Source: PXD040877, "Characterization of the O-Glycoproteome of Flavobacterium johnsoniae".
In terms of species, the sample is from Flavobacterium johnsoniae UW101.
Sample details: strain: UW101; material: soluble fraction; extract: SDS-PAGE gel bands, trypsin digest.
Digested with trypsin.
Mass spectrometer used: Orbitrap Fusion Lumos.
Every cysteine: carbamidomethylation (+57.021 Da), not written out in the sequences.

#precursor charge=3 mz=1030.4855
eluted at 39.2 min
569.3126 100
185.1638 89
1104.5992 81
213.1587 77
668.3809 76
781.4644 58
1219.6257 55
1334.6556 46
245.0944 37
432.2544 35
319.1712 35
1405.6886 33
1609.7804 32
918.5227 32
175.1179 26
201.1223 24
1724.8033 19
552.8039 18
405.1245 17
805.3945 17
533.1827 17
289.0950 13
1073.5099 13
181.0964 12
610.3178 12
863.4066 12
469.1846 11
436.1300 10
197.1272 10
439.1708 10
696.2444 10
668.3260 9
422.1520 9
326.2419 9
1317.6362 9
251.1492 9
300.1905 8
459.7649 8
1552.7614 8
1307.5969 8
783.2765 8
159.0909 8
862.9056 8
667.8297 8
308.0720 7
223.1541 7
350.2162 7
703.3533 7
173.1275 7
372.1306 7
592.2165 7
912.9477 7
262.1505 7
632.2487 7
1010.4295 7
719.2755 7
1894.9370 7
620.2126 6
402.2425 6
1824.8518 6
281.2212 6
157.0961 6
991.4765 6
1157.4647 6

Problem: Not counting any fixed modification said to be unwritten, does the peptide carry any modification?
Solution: Yes, report oxidation on M6 and deamidation on N17.

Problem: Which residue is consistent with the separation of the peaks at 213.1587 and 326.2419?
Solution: The spacing comes out at 113.0832. That corresponds to leucine or isoleucine (L/I), residue mass 113.0841.

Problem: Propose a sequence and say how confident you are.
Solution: IVISPM[+15.9949]CQYSAVDGFAN[+0.9840]DWHLVHLGSR (95%)

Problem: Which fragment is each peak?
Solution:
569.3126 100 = y5
185.1638 89 = a2
1104.5992 81 = y9
213.1587 77 = b2
668.3809 76 = y6
781.4644 58 = y7
1219.6257 55 = y10
1334.6556 46 = y11
245.0944 37 = PM[+15.9949] internal
432.2544 35 = y4
319.1712 35 = y3
1405.6886 33 = y12
1609.7804 32 = y14
918.5227 32 = y8
175.1179 26 = y1
201.1223 24 = IS internal
1724.8033 19 = y15
552.8039 18 = y9 2+
405.1245 17 = PM[+15.9949]C internal
805.3945 17 = y14 2+
533.1827 17 = PM[+15.9949]CQ internal
289.0950 13 = CQ internal
1073.5099 13 = unassigned
181.0964 12 = unassigned
610.3178 12 = y10 2+
863.4066 12 = y15 2+ M+1
469.1846 11 = unassigned
436.1300 10 = M[+15.9949]CQ internal
197.1272 10 = unassigned
439.1708 10 = DWH internal
696.2444 10 = PM[+15.9949]CQY internal
668.3260 9 = y11 2+ M+1
422.1520 9 = unassigned
326.2419 9 = b3
1317.6362 9 = y11-NH3
251.1492 9 = HL internal
300.1905 8 = VIS internal
459.7649 8 = y8 2+
1552.7614 8 = y13
1307.5969 8 = unassigned
783.2765 8 = PM[+15.9949]CQYS internal
159.0909 8 = Imm-W
862.9056 8 = y15 2+
667.8297 8 = y11 2+
308.0720 7 = M[+15.9949]C internal
223.1541 7 = HL-CO internal
350.2162 7 = HLV internal
703.3533 7 = y12 2+
173.1275 7 = IS-CO internal
372.1306 7 = unassigned
592.2165 7 = unassigned
912.9477 7 = unassigned
262.1505 7 = y2
632.2487 7 = unassigned
1010.4295 7 = unassigned
719.2755 7 = unassigned
1894.9370 7 = unassigned
620.2126 6 = unassigned
402.2425 6 = unassigned
1824.8518 6 = unassigned
281.2212 6 = unassigned
157.0961 6 = unassigned
991.4765 6 = y18 2+
1157.4647 6 = unassigned